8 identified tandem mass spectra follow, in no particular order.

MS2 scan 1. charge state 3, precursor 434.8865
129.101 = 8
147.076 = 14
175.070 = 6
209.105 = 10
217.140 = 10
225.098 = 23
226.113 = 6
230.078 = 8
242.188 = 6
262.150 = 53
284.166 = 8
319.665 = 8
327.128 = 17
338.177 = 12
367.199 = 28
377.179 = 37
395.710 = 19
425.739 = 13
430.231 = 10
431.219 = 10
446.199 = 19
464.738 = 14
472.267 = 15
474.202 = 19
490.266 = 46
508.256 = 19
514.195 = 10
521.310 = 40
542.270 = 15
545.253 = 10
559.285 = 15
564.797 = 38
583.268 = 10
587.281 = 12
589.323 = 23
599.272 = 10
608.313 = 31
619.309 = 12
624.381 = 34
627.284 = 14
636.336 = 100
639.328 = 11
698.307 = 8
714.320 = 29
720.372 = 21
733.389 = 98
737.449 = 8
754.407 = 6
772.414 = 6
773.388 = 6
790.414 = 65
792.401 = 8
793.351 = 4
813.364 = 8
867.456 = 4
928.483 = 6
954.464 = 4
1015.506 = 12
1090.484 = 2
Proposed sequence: SSLSHAMVLDSR
Confidence: 0.99
Close rivals: none
PTMs: none | Error: -1.6 ppm | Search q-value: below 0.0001 | Stretches of unproven order: H5-A6, S11-R12
Assignments:
129.101 = 8 none
147.076 = 14 a(2)
175.070 = 6 b(2)
209.105 = 10 none
217.140 = 10 none
225.098 = 23 none
226.113 = 6 none
230.078 = 8 none
242.188 = 6 none
262.150 = 53 y(2)
284.166 = 8 none
319.665 = 8 none
327.128 = 17 none
338.177 = 12 none
367.199 = 28 none
377.179 = 37 y(3)
395.710 = 19 none
425.739 = 13 none
430.231 = 10 none
431.219 = 10 none
446.199 = 19 none
464.738 = 14 y(8)^2
472.267 = 15 none
474.202 = 19 none
490.266 = 46 y(4)
508.256 = 19 y(9)^2
514.195 = 10 none
521.310 = 40 none
542.270 = 15 none
545.253 = 10 none
559.285 = 15 none
564.797 = 38 y(10)^2
583.268 = 10 none
587.281 = 12 none
589.323 = 23 y(5)
599.272 = 10 none
608.313 = 31 y(11)^2
619.309 = 12 none
624.381 = 34 none
627.284 = 14 none
636.336 = 100 none
639.328 = 11 none
698.307 = 8 none
714.320 = 29 b(7)
720.372 = 21 y(6)
733.389 = 98 none
737.449 = 8 none
754.407 = 6 none
772.414 = 6 none
773.388 = 6 y(7)-H2O
790.414 = 65 none
792.401 = 8 none
793.351 = 4 none
813.364 = 8 none
867.456 = 4 none
928.483 = 6 y(8)
954.464 = 4 none
1015.506 = 12 y(9)
1090.484 = 2 none

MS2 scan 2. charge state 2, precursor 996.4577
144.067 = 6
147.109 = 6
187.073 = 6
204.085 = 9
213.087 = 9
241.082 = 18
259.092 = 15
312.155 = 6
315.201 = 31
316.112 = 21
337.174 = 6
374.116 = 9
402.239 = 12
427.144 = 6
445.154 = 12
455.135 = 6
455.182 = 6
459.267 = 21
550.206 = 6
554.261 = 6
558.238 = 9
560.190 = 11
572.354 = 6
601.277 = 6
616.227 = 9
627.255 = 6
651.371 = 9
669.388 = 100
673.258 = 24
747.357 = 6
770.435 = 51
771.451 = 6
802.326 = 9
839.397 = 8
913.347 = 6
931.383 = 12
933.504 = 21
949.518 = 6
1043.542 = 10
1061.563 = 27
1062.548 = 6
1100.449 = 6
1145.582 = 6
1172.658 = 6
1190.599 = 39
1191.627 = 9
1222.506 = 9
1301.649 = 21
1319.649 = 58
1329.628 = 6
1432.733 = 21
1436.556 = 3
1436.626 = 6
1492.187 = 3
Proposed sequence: DAEEDIEEQYTPIGSPAK
Confidence: 0.99
Close rivals: none
PTMs: none | Error: +0.1 ppm | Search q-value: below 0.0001 | Stretches of unproven order: D1-A2, P12-G14, P16-K18
Assignments:
144.067 = 6 none
147.109 = 6 none
187.073 = 6 b(2)
204.085 = 9 none
213.087 = 9 none
241.082 = 18 internal-EE-H2O
259.092 = 15 internal-EE
312.155 = 6 none
315.201 = 31 y(3)
316.112 = 21 b(3)
337.174 = 6 none
374.116 = 9 none
402.239 = 12 y(4)
427.144 = 6 b(4)-H2O
445.154 = 12 b(4)
455.135 = 6 none
455.182 = 6 none
459.267 = 21 none
550.206 = 6 none
554.261 = 6 none
558.238 = 9 none
560.190 = 11 b(5)
572.354 = 6 none
601.277 = 6 none
616.227 = 9 none
627.255 = 6 none
651.371 = 9 y(7)-H2O
669.388 = 100 y(7)
673.258 = 24 b(6)
747.357 = 6 none
770.435 = 51 y(8)
771.451 = 6 none
802.326 = 9 b(7)
839.397 = 8 none
913.347 = 6 b(8)-H2O
931.383 = 12 none
933.504 = 21 y(9)
949.518 = 6 none
1043.542 = 10 y(10)-H2O
1061.563 = 27 y(10)
1062.548 = 6 none
1100.449 = 6 none
1145.582 = 6 none
1172.658 = 6 none
1190.599 = 39 y(11)
1191.627 = 9 none
1222.506 = 9 none
1301.649 = 21 y(12)-H2O
1319.649 = 58 y(12)
1329.628 = 6 none
1432.733 = 21 y(13)
1436.556 = 3 none
1436.626 = 6 none
1492.187 = 3 none

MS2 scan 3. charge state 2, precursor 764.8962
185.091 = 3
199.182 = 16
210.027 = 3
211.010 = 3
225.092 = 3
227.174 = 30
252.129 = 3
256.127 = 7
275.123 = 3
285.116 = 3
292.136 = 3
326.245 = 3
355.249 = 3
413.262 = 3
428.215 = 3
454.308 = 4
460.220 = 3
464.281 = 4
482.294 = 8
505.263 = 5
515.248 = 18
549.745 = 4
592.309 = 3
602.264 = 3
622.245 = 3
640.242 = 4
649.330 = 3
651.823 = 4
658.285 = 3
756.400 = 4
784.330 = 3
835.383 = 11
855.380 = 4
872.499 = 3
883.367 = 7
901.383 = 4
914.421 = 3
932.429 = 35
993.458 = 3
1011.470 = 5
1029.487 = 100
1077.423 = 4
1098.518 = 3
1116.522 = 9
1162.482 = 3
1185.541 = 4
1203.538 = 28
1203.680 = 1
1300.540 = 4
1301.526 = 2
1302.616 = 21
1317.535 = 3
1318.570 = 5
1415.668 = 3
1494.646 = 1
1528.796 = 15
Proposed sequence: LIVSSPPGEGSDSGVK
Confidence: 0.90
Close rivals: none
PTMs: none | Error: -0.1 ppm | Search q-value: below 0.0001 | Stretches of unproven order: G8-S11, D12-K16
Assignments:
185.091 = 3 internal-SP
199.182 = 16 a(2)
210.027 = 3 none
211.010 = 3 none
225.092 = 3 none
227.174 = 30 b(2)
252.129 = 3 none
256.127 = 7 none
275.123 = 3 none
285.116 = 3 none
292.136 = 3 none
326.245 = 3 b(3)
355.249 = 3 none
413.262 = 3 none
428.215 = 3 none
454.308 = 4 none
460.220 = 3 none
464.281 = 4 none
482.294 = 8 b(5)-H2O
505.263 = 5 y(5)
515.248 = 18 y(11)^2
549.745 = 4 none
592.309 = 3 none
602.264 = 3 none
622.245 = 3 none
640.242 = 4 none
649.330 = 3 none
651.823 = 4 y(14)^2
658.285 = 3 none
756.400 = 4 none
784.330 = 3 none
835.383 = 11 y(9)
855.380 = 4 none
872.499 = 3 none
883.367 = 7 none
901.383 = 4 none
914.421 = 3 y(10)-H2O
932.429 = 35 y(10)
993.458 = 3 none
1011.470 = 5 y(11)-H2O
1029.487 = 100 y(11)
1077.423 = 4 none
1098.518 = 3 y(12)-H2O
1116.522 = 9 y(12)
1162.482 = 3 none
1185.541 = 4 y(13)-H2O
1203.538 = 28 y(13)
1203.680 = 1 none
1300.540 = 4 none
1301.526 = 2 none
1302.616 = 21 y(14)
1317.535 = 3 none
1318.570 = 5 none
1415.668 = 3 none
1494.646 = 1 none
1528.796 = 15 parent

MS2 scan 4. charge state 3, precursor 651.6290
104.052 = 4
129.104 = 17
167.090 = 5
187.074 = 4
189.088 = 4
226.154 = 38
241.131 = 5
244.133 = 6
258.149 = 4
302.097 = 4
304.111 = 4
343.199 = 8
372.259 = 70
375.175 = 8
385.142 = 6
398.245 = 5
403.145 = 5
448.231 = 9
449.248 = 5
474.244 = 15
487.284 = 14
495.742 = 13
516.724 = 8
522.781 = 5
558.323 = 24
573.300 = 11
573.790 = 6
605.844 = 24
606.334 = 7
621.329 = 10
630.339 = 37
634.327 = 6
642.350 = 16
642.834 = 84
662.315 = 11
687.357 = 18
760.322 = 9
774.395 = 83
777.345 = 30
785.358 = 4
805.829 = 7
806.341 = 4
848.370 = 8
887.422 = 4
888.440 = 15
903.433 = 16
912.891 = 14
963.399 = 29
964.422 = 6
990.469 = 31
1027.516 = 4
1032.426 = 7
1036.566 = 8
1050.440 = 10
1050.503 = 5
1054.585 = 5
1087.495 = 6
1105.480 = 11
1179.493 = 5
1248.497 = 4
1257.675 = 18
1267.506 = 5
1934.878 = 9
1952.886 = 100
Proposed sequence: KDVMSTDADSESEADPKK
Confidence: 0.99
Close rivals: none
PTMs: none | Error: -1.5 ppm | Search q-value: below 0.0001 | Stretches of unproven order: S5-T6, P16-K18
Assignments:
104.052 = 4 imm(M)
129.104 = 17 none
167.090 = 5 none
187.074 = 4 none
189.088 = 4 internal-ST
226.154 = 38 internal-PK
241.131 = 5 none
244.133 = 6 b(2)
258.149 = 4 none
302.097 = 4 internal-DAD
304.111 = 4 internal-STD
343.199 = 8 b(3)
372.259 = 70 y(3)
375.175 = 8 none
385.142 = 6 none
398.245 = 5 none
403.145 = 5 internal-TDAD
448.231 = 9 none
449.248 = 5 none
474.244 = 15 b(4)
487.284 = 14 y(4)
495.742 = 13 y(9)^2
516.724 = 8 b(10)-H2O^2
522.781 = 5 none
558.323 = 24 y(5)
573.300 = 11 none
573.790 = 6 none
605.844 = 24 none
606.334 = 7 none
621.329 = 10 none
630.339 = 37 none
634.327 = 6 none
642.350 = 16 none
642.834 = 84 none
662.315 = 11 b(6)
687.357 = 18 y(6)
760.322 = 9 b(7)-NH3
774.395 = 83 y(7)
777.345 = 30 b(7)
785.358 = 4 none
805.829 = 7 none
806.341 = 4 none
848.370 = 8 b(8)
887.422 = 4 none
888.440 = 15 none
903.433 = 16 y(8)
912.891 = 14 y(17)^2
963.399 = 29 b(9)
964.422 = 6 none
990.469 = 31 y(9)
1027.516 = 4 none
1032.426 = 7 b(10)-H2O
1036.566 = 8 none
1050.440 = 10 b(10)
1050.503 = 5 none
1054.585 = 5 none
1087.495 = 6 y(10)-H2O
1105.480 = 11 y(10)
1179.493 = 5 b(11)
1248.497 = 4 b(12)-H2O
1257.675 = 18 none
1267.506 = 5 none
1934.878 = 9 none
1952.886 = 100 none

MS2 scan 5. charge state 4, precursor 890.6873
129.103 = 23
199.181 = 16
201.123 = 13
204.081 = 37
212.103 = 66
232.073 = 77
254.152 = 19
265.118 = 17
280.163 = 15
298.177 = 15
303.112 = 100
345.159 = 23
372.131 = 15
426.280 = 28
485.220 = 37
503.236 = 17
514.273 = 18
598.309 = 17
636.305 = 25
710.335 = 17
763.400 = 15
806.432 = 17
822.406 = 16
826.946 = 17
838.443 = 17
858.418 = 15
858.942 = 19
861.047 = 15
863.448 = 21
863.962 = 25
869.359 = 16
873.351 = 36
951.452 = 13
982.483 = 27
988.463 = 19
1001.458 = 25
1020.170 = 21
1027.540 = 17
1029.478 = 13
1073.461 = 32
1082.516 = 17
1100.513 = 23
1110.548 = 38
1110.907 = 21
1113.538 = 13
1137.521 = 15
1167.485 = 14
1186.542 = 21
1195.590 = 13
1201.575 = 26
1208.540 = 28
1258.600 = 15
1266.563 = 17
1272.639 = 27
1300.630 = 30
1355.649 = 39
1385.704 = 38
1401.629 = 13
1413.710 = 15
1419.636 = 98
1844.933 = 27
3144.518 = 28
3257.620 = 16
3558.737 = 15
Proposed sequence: AC[Carbamidomethyl]ALSIAESC[Carbamidomethyl]RPGDKVPSIKPNAGEESVM[Oxidation]NLDK
Confidence: 0.90
Close rivals: none
PTMs: carbamidomethylation on C2, carbamidomethylation on C10 and oxidation on M29 | Error: +2.4 ppm | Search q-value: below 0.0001 | Stretches of unproven order: A1-C2, I6-V16, P17-K20, P21-N22, G24-E25, S27-V28, M29-K33
Assignments:
129.103 = 23 y(1)-H2O
199.181 = 16 none
201.123 = 13 internal-LS
204.081 = 37 a(2)
212.103 = 66 internal-PN
232.073 = 77 b(2)
254.152 = 19 none
265.118 = 17 none
280.163 = 15 none
298.177 = 15 internal-PSI
303.112 = 100 b(3)
345.159 = 23 internal-C[Carbamidomethyl]AL
372.131 = 15 none
426.280 = 28 none
485.220 = 37 b(5)-H2O
503.236 = 17 b(5)
514.273 = 18 none
598.309 = 17 b(6)-H2O
636.305 = 25 y(5)
710.335 = 17 y(13)^2
763.400 = 15 none
806.432 = 17 none
822.406 = 16 y(7)
826.946 = 17 none
838.443 = 17 none
858.418 = 15 b(16)^2
858.942 = 19 none
861.047 = 15 none
863.448 = 21 none
863.962 = 25 none
869.359 = 16 none
873.351 = 36 none
951.452 = 13 y(8)
982.483 = 27 none
988.463 = 19 none
1001.458 = 25 none
1020.170 = 21 none
1027.540 = 17 y(19)-H2O^2
1029.478 = 13 none
1073.461 = 32 none
1082.516 = 17 none
1100.513 = 23 none
1110.548 = 38 b(21)-H2O^2
1110.907 = 21 none
1113.538 = 13 y(21)-H2O^2
1137.521 = 15 y(10)
1167.485 = 14 none
1186.542 = 21 none
1195.590 = 13 none
1201.575 = 26 none
1208.540 = 28 y(11)
1258.600 = 15 y(12)-CH4SO
1266.563 = 17 none
1272.639 = 27 none
1300.630 = 30 none
1355.649 = 39 y(13)-CH4SO
1385.704 = 38 none
1401.629 = 13 y(13)-H2O
1413.710 = 15 none
1419.636 = 98 y(13)
1844.933 = 27 y(17)
3144.518 = 28 y(29)
3257.620 = 16 y(30)
3558.737 = 15 none

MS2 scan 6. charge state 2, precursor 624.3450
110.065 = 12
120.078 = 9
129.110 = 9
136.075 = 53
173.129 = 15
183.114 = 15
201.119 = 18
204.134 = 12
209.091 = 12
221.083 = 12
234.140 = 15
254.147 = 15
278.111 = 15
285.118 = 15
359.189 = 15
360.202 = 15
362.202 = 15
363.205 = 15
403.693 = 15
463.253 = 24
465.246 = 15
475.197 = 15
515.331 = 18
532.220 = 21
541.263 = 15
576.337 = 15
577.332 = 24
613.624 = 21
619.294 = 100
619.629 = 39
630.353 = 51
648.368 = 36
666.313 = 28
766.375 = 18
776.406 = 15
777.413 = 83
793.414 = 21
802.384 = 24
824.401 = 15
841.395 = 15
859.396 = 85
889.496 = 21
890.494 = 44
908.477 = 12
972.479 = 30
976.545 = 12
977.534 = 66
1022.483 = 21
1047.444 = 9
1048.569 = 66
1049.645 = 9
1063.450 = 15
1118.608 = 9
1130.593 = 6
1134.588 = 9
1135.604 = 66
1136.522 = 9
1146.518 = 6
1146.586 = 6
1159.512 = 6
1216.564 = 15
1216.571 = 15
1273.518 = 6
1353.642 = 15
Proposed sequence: ISASLEALTQSK
Confidence: 0.99
Close rivals: none
PTMs: none | Error: -1.1 ppm | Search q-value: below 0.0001 | Protein's organism: Sus scrofa | Stretches of unproven order: S2-A3, E6-A7, S11-K12
Assignments:
110.065 = 12 none
120.078 = 9 none
129.110 = 9 none
136.075 = 53 none
173.129 = 15 a(2)
183.114 = 15 b(2)-H2O
201.119 = 18 none
204.134 = 12 none
209.091 = 12 none
221.083 = 12 none
234.140 = 15 y(2)
254.147 = 15 b(3)-H2O
278.111 = 15 none
285.118 = 15 none
359.189 = 15 b(4)
360.202 = 15 none
362.202 = 15 y(3)
363.205 = 15 none
403.693 = 15 none
463.253 = 24 y(4)
465.246 = 15 none
475.197 = 15 none
515.331 = 18 none
532.220 = 21 none
541.263 = 15 none
576.337 = 15 y(5)
577.332 = 24 none
613.624 = 21 none
619.294 = 100 none
619.629 = 39 none
630.353 = 51 y(6)-NH3
648.368 = 36 none
666.313 = 28 none
766.375 = 18 none
776.406 = 15 y(7)
777.413 = 83 none
793.414 = 21 none
802.384 = 24 none
824.401 = 15 none
841.395 = 15 none
859.396 = 85 none
889.496 = 21 y(8)
890.494 = 44 none
908.477 = 12 none
972.479 = 30 none
976.545 = 12 y(9)
977.534 = 66 none
1022.483 = 21 none
1047.444 = 9 none
1048.569 = 66 none
1049.645 = 9 none
1063.450 = 15 none
1118.608 = 9 none
1130.593 = 6 none
1134.588 = 9 y(11)
1135.604 = 66 none
1136.522 = 9 none
1146.518 = 6 none
1146.586 = 6 none
1159.512 = 6 none
1216.564 = 15 none
1216.571 = 15 none
1273.518 = 6 none
1353.642 = 15 none

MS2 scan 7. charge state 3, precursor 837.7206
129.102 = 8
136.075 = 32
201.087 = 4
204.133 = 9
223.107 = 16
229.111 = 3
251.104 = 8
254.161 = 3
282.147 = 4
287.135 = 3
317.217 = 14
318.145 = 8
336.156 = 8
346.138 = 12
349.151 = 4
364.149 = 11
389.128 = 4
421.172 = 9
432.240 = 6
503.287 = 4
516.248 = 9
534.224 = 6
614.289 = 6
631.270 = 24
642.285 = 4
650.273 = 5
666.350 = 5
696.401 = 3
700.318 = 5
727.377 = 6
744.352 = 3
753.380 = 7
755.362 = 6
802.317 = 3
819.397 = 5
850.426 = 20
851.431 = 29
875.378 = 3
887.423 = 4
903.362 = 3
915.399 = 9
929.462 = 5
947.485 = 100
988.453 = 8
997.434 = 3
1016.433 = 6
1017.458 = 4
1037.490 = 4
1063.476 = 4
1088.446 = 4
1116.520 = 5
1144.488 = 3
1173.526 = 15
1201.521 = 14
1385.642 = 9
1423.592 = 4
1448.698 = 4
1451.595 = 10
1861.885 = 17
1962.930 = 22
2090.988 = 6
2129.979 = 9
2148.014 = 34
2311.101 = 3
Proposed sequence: [Acetyl]-ASYGQTC[Carbamidomethyl]PRPMC[Carbamidomethyl]IPPSYADLGK
Confidence: 0.99
Close rivals: none
PTMs: acetylation on the N-terminus, carbamidomethylation on C7 and carbamidomethylation on C12 | Error: +0.3 ppm | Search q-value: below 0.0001 | Stretches of unproven order: A1-S2, P8-R9, P10-C12, G21-K22
Assignments:
129.102 = 8 y(1)-H2O
136.075 = 32 imm(Y)
201.087 = 4 b(2)
204.133 = 9 y(2)
223.107 = 16 internal-SY-CO
229.111 = 3 none
251.104 = 8 internal-SY
254.161 = 3 internal-PR
282.147 = 4 internal-PPS
287.135 = 3 internal-GQT
317.217 = 14 y(3)
318.145 = 8 none
336.156 = 8 a(3)
346.138 = 12 b(3)-H2O
349.151 = 4 internal-YGQ
364.149 = 11 b(3)
389.128 = 4 none
421.172 = 9 b(4)
432.240 = 6 y(4)
503.287 = 4 y(5)
516.248 = 9 internal-PPSYA
534.224 = 6 internal-PSYAD
614.289 = 6 none
631.270 = 24 internal-PPSYAD
642.285 = 4 internal-PRPMC[Carbamidomethyl]
650.273 = 5 b(6)
666.350 = 5 y(6)
696.401 = 3 none
700.318 = 5 none
727.377 = 6 none
744.352 = 3 none
753.380 = 7 y(7)
755.362 = 6 none
802.317 = 3 none
819.397 = 5 none
850.426 = 20 y(8)
851.431 = 29 y(15)^2
875.378 = 3 none
887.423 = 4 none
903.362 = 3 none
915.399 = 9 none
929.462 = 5 none
947.485 = 100 y(9)
988.453 = 8 none
997.434 = 3 none
1016.433 = 6 none
1017.458 = 4 none
1037.490 = 4 y(18)-NH3^2
1063.476 = 4 b(9)
1088.446 = 4 none
1116.520 = 5 none
1144.488 = 3 none
1173.526 = 15 none
1201.521 = 14 none
1385.642 = 9 none
1423.592 = 4 a(12)
1448.698 = 4 y(13)
1451.595 = 10 b(12)
1861.885 = 17 y(16)
1962.930 = 22 y(17)
2090.988 = 6 y(18)
2129.979 = 9 y(19)-H2O
2148.014 = 34 y(19)
2311.101 = 3 y(20)

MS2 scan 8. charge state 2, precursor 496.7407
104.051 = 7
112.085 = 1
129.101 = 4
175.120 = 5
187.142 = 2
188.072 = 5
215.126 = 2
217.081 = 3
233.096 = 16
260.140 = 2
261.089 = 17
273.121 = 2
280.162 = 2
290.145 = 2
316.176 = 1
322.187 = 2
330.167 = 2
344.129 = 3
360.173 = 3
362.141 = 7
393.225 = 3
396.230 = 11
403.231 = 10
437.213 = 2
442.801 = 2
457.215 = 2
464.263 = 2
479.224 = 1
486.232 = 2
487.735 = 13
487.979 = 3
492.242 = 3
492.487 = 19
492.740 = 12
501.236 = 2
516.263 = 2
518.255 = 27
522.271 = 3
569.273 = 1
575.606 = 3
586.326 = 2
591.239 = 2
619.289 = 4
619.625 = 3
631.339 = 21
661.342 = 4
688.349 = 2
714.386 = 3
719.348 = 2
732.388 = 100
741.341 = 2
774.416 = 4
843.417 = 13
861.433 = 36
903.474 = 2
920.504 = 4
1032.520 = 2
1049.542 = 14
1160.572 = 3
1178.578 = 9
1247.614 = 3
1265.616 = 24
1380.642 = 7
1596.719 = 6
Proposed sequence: METLDIDR
Confidence: 0.99
Close rivals: none
PTMs: none | Error: +2.4 ppm | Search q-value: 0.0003 | Protein's organism: Sus scrofa | Stretches of unproven order: none
Assignments:
104.051 = 7 imm(M)
112.085 = 1 none
129.101 = 4 none
175.120 = 5 y(1)
187.142 = 2 none
188.072 = 5 none
215.126 = 2 none
217.081 = 3 none
233.096 = 16 a(2)
260.140 = 2 none
261.089 = 17 b(2)
273.121 = 2 y(2)-NH3
280.162 = 2 none
290.145 = 2 y(2)
316.176 = 1 y(5)^2
322.187 = 2 none
330.167 = 2 internal-TLD
344.129 = 3 b(3)-H2O
360.173 = 3 none
362.141 = 7 b(3)
393.225 = 3 none
396.230 = 11 none
403.231 = 10 y(3)
437.213 = 2 none
442.801 = 2 none
457.215 = 2 b(4)-H2O
464.263 = 2 none
479.224 = 1 none
486.232 = 2 none
487.735 = 13 parent-H2O^2
487.979 = 3 none
492.242 = 3 none
492.487 = 19 none
492.740 = 12 none
501.236 = 2 y(4)-NH3
516.263 = 2 none
518.255 = 27 y(4)
522.271 = 3 none
569.273 = 1 none
575.606 = 3 none
586.326 = 2 none
591.239 = 2 none
619.289 = 4 none
619.625 = 3 none
631.339 = 21 y(5)
661.342 = 4 none
688.349 = 2 none
714.386 = 3 y(6)-H2O
719.348 = 2 none
732.388 = 100 y(6)
741.341 = 2 none
774.416 = 4 none
843.417 = 13 y(7)-H2O
861.433 = 36 y(7)
903.474 = 2 none
920.504 = 4 none
1032.520 = 2 none
1049.542 = 14 none
1160.572 = 3 none
1178.578 = 9 none
1247.614 = 3 none
1265.616 = 24 none
1380.642 = 7 none
1596.719 = 6 none

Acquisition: The sample material stems from Sus scrofa domesticus. Conditions of this sample: material: spermatozoa. Digest: trypsin. The data come from TripleTOF 5600.